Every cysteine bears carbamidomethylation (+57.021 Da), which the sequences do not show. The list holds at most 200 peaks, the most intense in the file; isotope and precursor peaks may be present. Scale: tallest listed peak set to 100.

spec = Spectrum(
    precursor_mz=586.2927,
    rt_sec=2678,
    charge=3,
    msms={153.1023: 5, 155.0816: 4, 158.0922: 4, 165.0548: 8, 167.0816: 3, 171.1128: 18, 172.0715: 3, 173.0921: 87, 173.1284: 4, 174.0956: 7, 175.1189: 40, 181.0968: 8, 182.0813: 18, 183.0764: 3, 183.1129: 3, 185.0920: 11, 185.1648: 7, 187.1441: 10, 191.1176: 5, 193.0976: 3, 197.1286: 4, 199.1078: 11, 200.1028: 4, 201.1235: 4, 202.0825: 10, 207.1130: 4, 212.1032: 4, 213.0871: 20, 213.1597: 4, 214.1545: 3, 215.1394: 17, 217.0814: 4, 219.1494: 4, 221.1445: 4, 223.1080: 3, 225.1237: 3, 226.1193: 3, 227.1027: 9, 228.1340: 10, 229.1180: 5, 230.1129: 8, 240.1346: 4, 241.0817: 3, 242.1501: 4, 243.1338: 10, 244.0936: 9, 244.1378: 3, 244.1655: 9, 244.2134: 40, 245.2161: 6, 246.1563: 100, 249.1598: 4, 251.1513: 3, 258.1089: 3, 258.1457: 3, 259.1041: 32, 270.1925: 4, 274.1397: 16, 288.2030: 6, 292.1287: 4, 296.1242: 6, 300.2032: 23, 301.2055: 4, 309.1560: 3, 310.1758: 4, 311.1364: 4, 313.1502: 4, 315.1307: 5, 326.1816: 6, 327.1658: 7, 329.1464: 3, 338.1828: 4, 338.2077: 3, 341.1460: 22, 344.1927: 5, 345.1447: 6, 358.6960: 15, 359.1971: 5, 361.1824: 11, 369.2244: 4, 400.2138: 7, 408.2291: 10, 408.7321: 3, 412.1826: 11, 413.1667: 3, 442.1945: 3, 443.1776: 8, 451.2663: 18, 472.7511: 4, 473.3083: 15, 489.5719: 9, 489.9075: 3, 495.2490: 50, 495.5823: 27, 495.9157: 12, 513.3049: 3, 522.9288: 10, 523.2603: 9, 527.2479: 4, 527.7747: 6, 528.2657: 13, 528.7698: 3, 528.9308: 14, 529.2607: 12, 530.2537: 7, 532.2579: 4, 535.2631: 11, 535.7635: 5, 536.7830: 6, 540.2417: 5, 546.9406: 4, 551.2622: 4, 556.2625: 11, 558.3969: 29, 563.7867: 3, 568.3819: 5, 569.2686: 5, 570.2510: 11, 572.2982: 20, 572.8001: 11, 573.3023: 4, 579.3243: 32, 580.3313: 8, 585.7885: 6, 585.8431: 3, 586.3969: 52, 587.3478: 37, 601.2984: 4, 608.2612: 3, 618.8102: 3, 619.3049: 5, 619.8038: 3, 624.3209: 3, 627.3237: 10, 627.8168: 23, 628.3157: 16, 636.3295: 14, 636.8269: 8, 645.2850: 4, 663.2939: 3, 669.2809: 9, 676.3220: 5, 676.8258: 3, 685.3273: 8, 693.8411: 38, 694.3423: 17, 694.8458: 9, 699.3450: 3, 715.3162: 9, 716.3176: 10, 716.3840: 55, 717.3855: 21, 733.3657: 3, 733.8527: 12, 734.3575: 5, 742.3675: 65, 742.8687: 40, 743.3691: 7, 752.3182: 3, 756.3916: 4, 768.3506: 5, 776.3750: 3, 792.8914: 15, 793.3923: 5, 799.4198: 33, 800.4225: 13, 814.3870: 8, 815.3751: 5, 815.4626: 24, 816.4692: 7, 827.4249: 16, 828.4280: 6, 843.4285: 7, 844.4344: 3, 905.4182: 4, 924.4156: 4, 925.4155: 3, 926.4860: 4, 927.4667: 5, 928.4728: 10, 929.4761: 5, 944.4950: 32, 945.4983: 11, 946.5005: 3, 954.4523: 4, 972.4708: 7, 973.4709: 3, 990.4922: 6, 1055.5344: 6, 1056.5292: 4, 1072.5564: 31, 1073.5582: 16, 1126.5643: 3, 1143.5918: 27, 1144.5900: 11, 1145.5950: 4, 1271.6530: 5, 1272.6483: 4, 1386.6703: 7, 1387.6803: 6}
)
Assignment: TATPDQAQEVHQYIR - 0.99
Modifications: none
Chemical formula: C75H117N23O26
Mass error: +1.3 ppm
Share of listed intensity explained: 54%
Bond coverage: 13 of 14
Protein match: Triosephosphate isomerase (TPI, O02611)
Residues: 184-198
Organism: Entamoeba histolytica
Stretches of unproven order: T1-A2
Fragment matches:
b2-H2O	155.0816
y1-NH3	158.0922
internal TP-CO	171.1128
b2	173.0921
b2 iso1	174.0956
y1	175.1189
internal TP-H2O	181.0968
internal PD-CO	185.0920
internal TP	199.1078
internal QA	200.1028
internal EV-CO	201.1235
internal PD	213.0871
internal EV	229.1180
internal QE-CO	230.1129
internal DQ	244.0936
internal QE	258.1089
y2-H2O	270.1925
b3	274.1397
y2	288.2030
internal QY	292.1287
internal AQE-H2O	311.1364
internal DQA	315.1307
internal AQE	329.1464
internal PDQ	341.1460
y5²⁺	358.6960
y5²⁺ iso1	359.1971
y6²⁺	408.2291
y6²⁺ iso1	408.7321
internal PDQA	412.1826
internal TPDQ	442.1945
y3	451.2663
y7²⁺	472.7511
y12³⁺	495.2490
y12³⁺ iso1	495.5823
y12³⁺ iso2	495.9157
y8-H2O²⁺	527.7747
y8-NH3²⁺	528.2657
y8-NH3²⁺ iso1	528.7698
y13³⁺	528.9308
y13³⁺ iso1	529.2607
y8²⁺	536.7830
internal PDQAQ	540.2417
y9-NH3²⁺	563.7867
y9²⁺	572.2982
y9²⁺ iso1	572.8001
y9²⁺ iso2	573.3023
y4	579.3243
y4 iso1	580.3313
y10-H2O²⁺	627.3237
y10-NH3²⁺	627.8168
y10-NH3²⁺ iso1	628.3157
y10²⁺	636.3295
y10²⁺ iso1	636.8269
b12-NH3²⁺	645.2850
internal PDQAQE	669.2809
y11²⁺	693.8411
y11²⁺ iso1	694.3423
y11²⁺ iso2	694.8458
y5	716.3840
y5 iso1	717.3855
y12-H2O²⁺	733.3657
y12-NH3²⁺	733.8527
y12-NH3²⁺ iso1	734.3575
y12²⁺	742.3675
y12²⁺ iso1	742.8687
y12²⁺ iso2	743.3691
y13²⁺	792.8914
y13²⁺ iso1	793.3923
y7-H2O	926.4860
y7-NH3	927.4667
y7	944.4950
y7 iso1	945.4983
y7 iso2	946.5005
y8-NH3	1055.5344
y8-NH3 iso1	1056.5292
y8	1072.5564
y8 iso1	1073.5582
y9-NH3	1126.5643
y9	1143.5918
y9 iso1	1144.5900
y9 iso2	1145.5950
y10	1271.6530
y10 iso1	1272.6483
y11	1386.6703
y11 iso1	1387.6803

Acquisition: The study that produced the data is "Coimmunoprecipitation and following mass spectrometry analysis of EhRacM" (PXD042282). Sample source (organism): Entamoeba histolytica HM-1:IMSS. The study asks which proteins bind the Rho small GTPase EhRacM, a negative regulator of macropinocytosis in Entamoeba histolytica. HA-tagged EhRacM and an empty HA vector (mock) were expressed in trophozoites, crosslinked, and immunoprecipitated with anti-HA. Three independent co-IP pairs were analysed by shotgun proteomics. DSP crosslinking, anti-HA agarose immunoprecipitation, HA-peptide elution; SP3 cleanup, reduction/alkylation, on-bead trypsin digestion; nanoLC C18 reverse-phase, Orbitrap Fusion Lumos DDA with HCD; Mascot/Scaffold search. Protein digestion was performed with trypsin. MS used: Orbitrap Fusion Lumos.